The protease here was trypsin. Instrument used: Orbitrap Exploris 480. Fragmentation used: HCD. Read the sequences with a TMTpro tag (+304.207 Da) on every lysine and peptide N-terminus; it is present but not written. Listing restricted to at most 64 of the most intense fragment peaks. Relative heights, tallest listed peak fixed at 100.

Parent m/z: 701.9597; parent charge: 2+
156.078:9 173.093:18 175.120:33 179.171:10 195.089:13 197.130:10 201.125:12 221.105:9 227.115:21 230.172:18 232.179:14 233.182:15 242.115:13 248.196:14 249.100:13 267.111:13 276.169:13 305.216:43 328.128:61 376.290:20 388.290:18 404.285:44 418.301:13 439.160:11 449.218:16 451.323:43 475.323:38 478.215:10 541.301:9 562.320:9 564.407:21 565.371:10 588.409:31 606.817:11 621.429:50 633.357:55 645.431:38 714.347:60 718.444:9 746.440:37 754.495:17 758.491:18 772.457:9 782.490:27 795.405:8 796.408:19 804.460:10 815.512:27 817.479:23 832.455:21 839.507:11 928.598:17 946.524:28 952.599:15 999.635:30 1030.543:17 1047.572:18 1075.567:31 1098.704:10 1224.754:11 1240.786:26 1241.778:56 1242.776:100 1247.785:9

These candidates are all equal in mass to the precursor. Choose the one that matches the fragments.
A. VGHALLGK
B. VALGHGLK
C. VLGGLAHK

Choice B (VALGHGLK).

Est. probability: 0.99
Labelled peaks: 305.22 whole tag, 376.29 a1+, 404.29 b1+, 451.32 y1+, 475.32 b2+, 564.41 y2+, 588.41 b3+, 621.43 y3+, 645.43 b4+, 754.50 a5+, 758.49 y4+, 782.49 b5+, 815.51 y5+, 839.51 b6+, 928.60 y6+, 952.60 b7+, 999.64 y7+